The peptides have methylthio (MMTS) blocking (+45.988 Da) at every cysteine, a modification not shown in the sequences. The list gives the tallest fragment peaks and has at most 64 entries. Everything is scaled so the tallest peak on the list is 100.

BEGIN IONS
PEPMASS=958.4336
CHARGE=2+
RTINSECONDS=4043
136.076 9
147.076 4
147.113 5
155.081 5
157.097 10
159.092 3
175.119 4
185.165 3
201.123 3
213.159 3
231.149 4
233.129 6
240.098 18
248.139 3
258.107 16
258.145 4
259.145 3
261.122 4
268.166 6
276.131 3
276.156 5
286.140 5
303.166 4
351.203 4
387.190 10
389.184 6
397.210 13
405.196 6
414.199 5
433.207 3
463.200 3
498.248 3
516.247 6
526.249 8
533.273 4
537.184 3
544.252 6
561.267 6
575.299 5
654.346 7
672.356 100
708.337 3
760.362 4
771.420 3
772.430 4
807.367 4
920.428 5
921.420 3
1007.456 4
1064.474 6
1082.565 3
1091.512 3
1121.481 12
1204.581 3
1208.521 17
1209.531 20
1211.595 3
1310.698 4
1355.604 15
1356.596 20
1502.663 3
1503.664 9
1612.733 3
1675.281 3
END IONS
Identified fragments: y1 (147.113), y2 (276.156), y3 (405.196), y5 (575.299), y6 (672.356), y7 (771.420), y8 (920.428), y9 (1007.456), y10 (1064.474), y11 (1121.481), y12 (1208.521), y13 (1355.604), y14 (1502.663), b2 (157.097), b3 (286.140), b4 (414.199), b5 (561.267), b6 (708.337), y3-H2O (387.190), y6-H2O (654.346), y15-H2O (1612.733), y17-NH3^2 (921.420), a3 (258.145), a5 (533.273), int(PG) (155.081), int(EQ-H2O) (240.098), int(EQ) (258.107), int(PGL) (268.166), int(PGLE) (397.210), int(PGLEE) (526.249), y12 13C (1209.531), y13 13C (1356.596)
Top candidate: GVEQFFSGGSCVPGLEEK
Posterior probability: 0.99
Also possible: -
Modifications: only the fixed ones; Elemental formula: C83H126N20O28S2; Theoretical neutral mass: 1914.8492 Da; Share of listed intensity explained: 73%; Backbone bonds with an ion: 15 of 17; Order taken from the database: G1-V2, G14-L15

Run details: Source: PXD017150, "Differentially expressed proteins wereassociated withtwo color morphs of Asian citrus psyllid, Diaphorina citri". Organism of origin: Diaphorina citri. Enzyme used for proteolysis: trypsin. Spectrometer: Q Exactive.